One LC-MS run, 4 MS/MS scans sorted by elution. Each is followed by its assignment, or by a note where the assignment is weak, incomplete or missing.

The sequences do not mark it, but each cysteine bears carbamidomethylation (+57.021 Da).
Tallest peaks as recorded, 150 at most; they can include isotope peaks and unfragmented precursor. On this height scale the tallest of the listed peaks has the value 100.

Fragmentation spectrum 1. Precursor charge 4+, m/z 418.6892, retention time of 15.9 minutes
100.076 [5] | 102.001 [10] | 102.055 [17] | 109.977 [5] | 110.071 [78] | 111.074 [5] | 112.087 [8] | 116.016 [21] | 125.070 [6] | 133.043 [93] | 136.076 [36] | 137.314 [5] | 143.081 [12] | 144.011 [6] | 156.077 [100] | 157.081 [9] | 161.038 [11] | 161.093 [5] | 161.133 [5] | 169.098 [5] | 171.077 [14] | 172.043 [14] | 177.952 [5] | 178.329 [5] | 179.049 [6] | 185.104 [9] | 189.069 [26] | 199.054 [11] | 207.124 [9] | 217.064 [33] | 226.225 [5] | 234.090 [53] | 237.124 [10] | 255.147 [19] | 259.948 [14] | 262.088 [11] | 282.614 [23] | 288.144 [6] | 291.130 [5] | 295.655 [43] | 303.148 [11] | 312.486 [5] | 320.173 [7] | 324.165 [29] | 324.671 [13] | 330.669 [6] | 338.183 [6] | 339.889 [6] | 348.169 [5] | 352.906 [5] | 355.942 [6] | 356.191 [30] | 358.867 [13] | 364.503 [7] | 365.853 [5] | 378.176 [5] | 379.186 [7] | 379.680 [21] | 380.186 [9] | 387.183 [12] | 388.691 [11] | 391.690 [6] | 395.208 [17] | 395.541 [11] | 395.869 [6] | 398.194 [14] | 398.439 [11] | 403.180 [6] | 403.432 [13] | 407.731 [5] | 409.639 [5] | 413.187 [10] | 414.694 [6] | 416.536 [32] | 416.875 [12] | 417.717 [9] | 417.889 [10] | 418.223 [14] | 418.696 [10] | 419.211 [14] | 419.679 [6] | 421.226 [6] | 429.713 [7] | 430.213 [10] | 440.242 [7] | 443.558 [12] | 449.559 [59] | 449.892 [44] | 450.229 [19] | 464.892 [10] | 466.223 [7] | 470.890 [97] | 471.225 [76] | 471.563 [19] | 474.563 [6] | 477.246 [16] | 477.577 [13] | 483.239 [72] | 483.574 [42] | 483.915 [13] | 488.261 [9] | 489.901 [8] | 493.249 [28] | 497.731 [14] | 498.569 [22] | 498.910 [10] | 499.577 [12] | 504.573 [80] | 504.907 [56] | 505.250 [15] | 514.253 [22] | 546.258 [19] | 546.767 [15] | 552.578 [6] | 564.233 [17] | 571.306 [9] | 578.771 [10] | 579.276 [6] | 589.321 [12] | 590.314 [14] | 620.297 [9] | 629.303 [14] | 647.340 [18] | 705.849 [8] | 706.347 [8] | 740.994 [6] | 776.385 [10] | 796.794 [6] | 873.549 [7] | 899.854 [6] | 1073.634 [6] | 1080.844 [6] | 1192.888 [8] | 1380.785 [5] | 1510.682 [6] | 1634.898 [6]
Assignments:
156.08,y1 +H
255.15,y2 +V
356.19,y3 +T
493.25,y4 +H
590.31,y5 +P
295.66,y5++
324.17,y6++ +G
388.69,y7++ +E
497.73,y9++ +AM(+15.99)
546.26,y10++ +P
364.50,y10+++
416.54,y11+++ +R
470.89,y12+++ +Y
504.57,y13+++ +T
262.09,b2 +CT
291.13,b4++ +YR
338.18,y3-H2O
629.30,y6-H2O
379.68,y7-H2O++
514.25,y10-CH4SO++
564.23,b4-NH3
282.61,b4-NH3++
133.04,a1
234.09,a2
169.10,int. PA
320.17,int. YR
488.26,int. YRPA
102.06,imm E
110.07,imm H
112.09,imm R-NH3
136.08,imm Y
111.07,imm H 13C
157.08,y1 13C
380.19,y7-H2O++ 13C
416.88,y11+++ 13C
471.23,y12+++ 13C
471.56,y12+++ 13C2
504.91,y13+++ 13C
ID: CTYRPAM(+15.99)EGPHTVH
Reliability: 0.99
Formula: C70H106N22O22S2 | Error: -1.0 ppm | Cleavages seen: 12 of 13 | Source protein: Filamin-C (FLNC, Q14315) | Protein's organism: Homo sapiens | Order taken from the database: A6-M7

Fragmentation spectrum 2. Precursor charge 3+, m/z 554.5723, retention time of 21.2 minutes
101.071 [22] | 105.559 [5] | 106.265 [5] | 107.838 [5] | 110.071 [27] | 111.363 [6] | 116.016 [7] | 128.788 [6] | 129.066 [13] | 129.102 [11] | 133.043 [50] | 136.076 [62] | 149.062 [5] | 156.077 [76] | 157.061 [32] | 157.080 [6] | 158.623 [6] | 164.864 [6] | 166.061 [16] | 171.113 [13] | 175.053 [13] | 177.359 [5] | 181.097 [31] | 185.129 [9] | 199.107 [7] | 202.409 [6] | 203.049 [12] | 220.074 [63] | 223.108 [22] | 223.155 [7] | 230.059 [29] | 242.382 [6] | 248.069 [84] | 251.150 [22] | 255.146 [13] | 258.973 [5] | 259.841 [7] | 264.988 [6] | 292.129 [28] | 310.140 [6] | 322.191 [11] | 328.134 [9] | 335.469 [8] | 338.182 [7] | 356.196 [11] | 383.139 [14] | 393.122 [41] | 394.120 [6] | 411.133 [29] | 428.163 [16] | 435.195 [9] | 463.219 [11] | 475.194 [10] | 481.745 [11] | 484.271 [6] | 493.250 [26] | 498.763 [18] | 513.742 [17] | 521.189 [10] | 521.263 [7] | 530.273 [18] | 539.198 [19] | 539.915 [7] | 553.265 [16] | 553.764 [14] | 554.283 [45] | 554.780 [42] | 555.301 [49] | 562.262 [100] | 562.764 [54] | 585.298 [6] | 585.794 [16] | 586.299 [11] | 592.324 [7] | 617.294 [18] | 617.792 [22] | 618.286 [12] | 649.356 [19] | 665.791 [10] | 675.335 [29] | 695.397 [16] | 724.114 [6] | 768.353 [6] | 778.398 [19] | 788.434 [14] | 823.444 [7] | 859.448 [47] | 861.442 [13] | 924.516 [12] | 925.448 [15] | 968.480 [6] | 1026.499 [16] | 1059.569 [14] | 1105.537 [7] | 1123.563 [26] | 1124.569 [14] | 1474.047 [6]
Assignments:
156.08,y1 +H
255.15,y2 +V
356.20,y3 +T
493.25,y4 +H
592.32,y5 +V
649.36,y6 +G
778.40,y7 +E
463.22,y8++ +M(+15.99)
513.74,y9++ +T
562.26,y10++ +P
248.07,b2 +CS
411.13,b3 +Y
539.20,b4 +Q
338.18,y3-H2O
617.29,y11-H2O++
617.79,y11-NH3++
230.06,b2-H2O
393.12,b3-H2O
521.19,b4-H2O
133.04,a1
220.07,a2
383.14,a3
171.11,int. PT-CO
181.10,int. PT-H2O
199.11,int. PT
292.13,int. YQ
101.07,imm Q
110.07,imm H
136.08,imm Y
157.08,y1 13C
562.76,y10++ 13C
ID: CSYQPTM(+15.99)EGVHTVH
Reliability: 0.99
Formula: C69H104N20O24S2 | Error: -1.4 ppm | Cleavages seen: 12 of 13 | Source protein: Filamin-A (FLNA, P21333) | Protein's organism: Homo sapiens | Order taken from the database: C1-S2

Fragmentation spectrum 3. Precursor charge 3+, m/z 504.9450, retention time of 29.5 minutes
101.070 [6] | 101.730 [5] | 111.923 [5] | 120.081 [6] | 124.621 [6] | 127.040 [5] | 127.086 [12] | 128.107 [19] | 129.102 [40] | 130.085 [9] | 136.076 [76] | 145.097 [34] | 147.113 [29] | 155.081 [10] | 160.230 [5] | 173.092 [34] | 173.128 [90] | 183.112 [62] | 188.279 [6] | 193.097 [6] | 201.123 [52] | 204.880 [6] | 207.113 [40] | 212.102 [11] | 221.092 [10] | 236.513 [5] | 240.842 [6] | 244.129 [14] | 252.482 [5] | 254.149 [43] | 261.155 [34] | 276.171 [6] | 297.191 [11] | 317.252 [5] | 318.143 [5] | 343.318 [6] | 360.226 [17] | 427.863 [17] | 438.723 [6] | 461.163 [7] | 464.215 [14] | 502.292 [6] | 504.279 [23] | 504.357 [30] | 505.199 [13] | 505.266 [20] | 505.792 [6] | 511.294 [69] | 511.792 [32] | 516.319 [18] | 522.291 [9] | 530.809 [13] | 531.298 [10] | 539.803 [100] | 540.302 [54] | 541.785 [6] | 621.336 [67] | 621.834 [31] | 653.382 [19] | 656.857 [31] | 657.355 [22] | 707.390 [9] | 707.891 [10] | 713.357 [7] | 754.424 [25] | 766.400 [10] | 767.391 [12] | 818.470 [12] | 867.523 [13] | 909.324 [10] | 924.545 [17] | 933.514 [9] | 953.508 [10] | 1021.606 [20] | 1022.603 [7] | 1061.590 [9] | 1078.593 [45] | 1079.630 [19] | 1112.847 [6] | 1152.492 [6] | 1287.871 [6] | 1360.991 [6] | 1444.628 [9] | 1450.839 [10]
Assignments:
147.11,y1 +K
261.16,y2 +N
360.23,y3 +V
516.32,y5 +GV
653.38,y6 +H
754.42,y7 +T
924.55,y9 +GL
511.29,y10++ +P
1078.59,y11 +G
539.80,y11++
621.34,y12++ +Y
656.86,y13++ +A
707.39,y14++ +T
201.12,b2 +VT
129.10,y1-H2O
130.09,y1-NH3
244.13,y2-NH3
502.29,y10-H2O++
1061.59,y11-NH3
530.81,y11-H2O++
531.30,y11-NH3++
183.11,b2-H2O
254.15,b3-H2O
173.13,a2
127.09,int. GP-CO
145.10,int. TA-CO
155.08,int. GP
173.09,int. TA
193.10,int. YG-CO
212.10,int. GPG
221.09,int. YG
318.14,int. YGP
136.08,imm Y
511.79,y10++ 13C
540.30,y11++ 13C
621.83,y12++ 13C
657.36,y13++ 13C
707.89,y14++ 13C
ID: VTAYGPGLTHGVVNK
Reliability: 0.99
Formula: C68H109N19O20 | Error: +2.3 ppm | Cleavages seen: 12 of 14 | Source protein: Filamin-A (FLNA, P21333) | Protein's organism: Homo sapiens | Order taken from the database: G7-L8, G11-V12

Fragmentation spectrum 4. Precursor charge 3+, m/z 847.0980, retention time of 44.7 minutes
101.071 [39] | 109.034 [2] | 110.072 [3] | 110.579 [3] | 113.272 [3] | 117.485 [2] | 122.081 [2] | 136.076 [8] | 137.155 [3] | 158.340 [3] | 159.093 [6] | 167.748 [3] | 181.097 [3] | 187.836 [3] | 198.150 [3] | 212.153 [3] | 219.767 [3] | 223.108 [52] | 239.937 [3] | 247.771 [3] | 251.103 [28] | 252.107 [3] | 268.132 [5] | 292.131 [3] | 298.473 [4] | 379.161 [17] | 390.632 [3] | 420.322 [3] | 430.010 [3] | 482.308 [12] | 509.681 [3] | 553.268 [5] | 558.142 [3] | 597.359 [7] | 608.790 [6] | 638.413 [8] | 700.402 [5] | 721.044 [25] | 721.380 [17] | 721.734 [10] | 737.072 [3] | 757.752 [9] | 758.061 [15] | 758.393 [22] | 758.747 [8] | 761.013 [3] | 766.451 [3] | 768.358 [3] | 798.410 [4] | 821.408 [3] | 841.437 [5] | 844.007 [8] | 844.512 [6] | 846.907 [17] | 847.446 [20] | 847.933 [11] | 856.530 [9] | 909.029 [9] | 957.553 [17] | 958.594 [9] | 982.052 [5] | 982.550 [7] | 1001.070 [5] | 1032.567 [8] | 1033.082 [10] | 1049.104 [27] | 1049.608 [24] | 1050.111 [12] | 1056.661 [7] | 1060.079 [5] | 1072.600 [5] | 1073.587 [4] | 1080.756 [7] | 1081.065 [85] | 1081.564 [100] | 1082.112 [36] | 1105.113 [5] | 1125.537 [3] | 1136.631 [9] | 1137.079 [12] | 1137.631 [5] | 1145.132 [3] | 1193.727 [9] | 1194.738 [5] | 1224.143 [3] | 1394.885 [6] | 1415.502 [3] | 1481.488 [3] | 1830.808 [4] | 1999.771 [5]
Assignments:
482.31,y4
957.55,y9
1081.07,y20++
721.04,y20+++
251.10,b2 +SY
379.16,b3 +Q
223.11,a2
101.07,imm Q
110.07,imm H
136.08,imm Y
252.11,b2 13C
721.38,y20+++ 13C
1081.56,y20++ 13C
ID: SYQPTM(+15.99)EGVHTVHVTFAGVPIPR
Reliability: 0.60

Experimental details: Organism(s): Homo sapiens. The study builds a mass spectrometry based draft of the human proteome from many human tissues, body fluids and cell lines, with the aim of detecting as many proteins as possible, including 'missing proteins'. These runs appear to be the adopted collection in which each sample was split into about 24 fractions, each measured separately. Fragmentation = HCD.